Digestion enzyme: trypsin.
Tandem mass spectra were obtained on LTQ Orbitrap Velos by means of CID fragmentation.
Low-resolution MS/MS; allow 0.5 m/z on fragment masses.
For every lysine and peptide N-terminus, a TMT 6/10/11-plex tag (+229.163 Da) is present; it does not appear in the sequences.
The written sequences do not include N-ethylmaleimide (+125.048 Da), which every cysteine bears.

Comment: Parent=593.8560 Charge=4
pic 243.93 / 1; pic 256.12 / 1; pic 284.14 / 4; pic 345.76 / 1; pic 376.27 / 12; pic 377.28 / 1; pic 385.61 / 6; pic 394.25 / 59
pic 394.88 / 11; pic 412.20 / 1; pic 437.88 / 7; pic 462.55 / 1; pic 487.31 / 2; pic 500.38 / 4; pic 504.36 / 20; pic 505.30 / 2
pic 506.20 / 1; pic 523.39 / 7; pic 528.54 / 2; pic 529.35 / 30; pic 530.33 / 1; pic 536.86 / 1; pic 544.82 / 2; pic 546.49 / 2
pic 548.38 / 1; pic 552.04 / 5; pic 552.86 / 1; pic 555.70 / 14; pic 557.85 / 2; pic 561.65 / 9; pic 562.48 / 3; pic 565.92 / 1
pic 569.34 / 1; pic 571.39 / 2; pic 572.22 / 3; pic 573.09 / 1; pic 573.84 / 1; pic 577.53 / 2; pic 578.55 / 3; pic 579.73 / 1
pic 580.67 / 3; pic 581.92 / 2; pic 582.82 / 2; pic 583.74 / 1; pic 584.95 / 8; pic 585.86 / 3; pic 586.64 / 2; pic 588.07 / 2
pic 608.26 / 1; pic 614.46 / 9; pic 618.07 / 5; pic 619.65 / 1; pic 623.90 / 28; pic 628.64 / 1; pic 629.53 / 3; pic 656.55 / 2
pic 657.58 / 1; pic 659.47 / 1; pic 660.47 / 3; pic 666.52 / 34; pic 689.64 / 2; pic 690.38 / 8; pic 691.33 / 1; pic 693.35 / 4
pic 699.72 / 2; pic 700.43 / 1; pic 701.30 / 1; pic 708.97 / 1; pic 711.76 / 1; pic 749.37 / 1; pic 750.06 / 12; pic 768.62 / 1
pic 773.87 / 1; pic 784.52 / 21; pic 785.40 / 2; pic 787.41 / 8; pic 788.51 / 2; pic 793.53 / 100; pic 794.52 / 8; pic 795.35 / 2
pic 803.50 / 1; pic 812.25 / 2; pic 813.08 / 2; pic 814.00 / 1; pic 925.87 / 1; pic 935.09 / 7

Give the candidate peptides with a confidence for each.
KRDEVAVELSPWQK
Confidence: 99%

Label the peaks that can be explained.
[(376.27, "y1"), (377.28, "y1 iso1"), (394.25, "y4^2"), (437.88, "y5^2"), (487.31, "y2-NH3"), (504.36, "y2"), (505.30, "y2 iso1"), (529.35, "b10^3"), (561.65, "b11^3"), (623.90, "b12^3"), (666.52, "b13^3"), (690.38, "y3"), (691.33, "y3 iso1"), (750.06, "b9^2"), (784.52, "b10-H2O^2"), (787.41, "y4"), (788.51, "y4 iso1"), (793.53, "b10^2"), (935.09, "b12^2")]

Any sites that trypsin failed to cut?
Uncut after K1 and R2; total 2.